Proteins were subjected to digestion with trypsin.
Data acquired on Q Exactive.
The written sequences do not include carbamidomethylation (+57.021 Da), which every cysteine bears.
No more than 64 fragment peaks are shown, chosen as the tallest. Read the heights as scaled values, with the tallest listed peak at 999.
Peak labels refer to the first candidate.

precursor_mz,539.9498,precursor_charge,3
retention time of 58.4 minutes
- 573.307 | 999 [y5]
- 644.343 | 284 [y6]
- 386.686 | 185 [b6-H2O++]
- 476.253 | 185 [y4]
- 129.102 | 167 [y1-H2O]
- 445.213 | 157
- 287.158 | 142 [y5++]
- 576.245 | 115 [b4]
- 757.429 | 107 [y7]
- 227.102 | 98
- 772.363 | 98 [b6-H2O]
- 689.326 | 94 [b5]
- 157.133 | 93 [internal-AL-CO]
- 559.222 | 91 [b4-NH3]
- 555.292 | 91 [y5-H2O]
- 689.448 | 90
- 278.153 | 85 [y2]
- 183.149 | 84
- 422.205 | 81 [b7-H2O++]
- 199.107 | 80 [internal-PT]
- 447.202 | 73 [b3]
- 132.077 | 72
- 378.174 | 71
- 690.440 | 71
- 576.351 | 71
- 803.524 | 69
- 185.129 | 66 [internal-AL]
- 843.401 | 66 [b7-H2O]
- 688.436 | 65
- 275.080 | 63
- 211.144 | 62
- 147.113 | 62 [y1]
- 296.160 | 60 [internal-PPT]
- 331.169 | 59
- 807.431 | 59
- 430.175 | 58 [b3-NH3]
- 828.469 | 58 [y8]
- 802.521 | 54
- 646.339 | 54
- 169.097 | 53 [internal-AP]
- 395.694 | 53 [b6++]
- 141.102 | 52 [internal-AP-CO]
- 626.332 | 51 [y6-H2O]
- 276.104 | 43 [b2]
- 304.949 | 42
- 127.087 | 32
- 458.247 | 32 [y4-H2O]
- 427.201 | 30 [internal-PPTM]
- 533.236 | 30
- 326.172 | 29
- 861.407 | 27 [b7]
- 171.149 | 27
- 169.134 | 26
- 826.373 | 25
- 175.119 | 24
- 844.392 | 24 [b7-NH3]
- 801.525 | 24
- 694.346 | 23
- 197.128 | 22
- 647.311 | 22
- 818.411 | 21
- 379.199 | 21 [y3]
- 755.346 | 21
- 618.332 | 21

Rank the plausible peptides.
- M(ox)QK(carb)EITALAPPTMK (90%)

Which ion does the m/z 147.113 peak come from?
The peak at m/z 147.113 belongs to y1, i.e. the last residue (K), charge 1+.

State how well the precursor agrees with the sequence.
Calculated m/z: 539.9495; error: +0.6 ppm.

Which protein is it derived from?
Uncharacterized protein (DPMN_090898, A0A9D4L125), residues 326 to 339; the same sequence is also encoded elsewhere (other genes: 3).

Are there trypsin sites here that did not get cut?
Missed cleavages: none.